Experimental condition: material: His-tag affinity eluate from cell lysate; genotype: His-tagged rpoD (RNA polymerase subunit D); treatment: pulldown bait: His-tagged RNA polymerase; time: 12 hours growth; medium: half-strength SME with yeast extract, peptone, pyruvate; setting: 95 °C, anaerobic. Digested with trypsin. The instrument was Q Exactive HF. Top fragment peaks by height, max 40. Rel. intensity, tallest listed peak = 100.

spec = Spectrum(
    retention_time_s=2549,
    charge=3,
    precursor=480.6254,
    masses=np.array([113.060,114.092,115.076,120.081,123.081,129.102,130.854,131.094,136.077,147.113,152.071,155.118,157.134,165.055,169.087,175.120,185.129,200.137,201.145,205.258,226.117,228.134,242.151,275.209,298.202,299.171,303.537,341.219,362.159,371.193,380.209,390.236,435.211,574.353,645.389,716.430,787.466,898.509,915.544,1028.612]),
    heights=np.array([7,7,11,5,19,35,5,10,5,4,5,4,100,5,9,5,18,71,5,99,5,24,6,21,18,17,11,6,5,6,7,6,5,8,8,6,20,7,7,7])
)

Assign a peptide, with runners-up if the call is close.
AINILQAAAALDKK - very strong, 99%

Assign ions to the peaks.
147.113 [y1]; 275.209 [y2]; 390.236 [y3]; 574.353 [y5]; 645.389 [y6]; 716.430 [y7]; 787.466 [y8]; 1028.612 [y10]; 185.129 [b2]; 299.171 [b3]; 129.102 [y1-H2O]; 898.509 [y9-NH3]; 157.134 [a2]; 341.219 [int. INI]; 371.193 [int. AALD]

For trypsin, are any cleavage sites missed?
The sequence shows 1: after K13.

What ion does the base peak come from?
The peak at m/z 157.134 belongs to a2, i.e. the first 2 residues (AI), charge 1+, minus CO.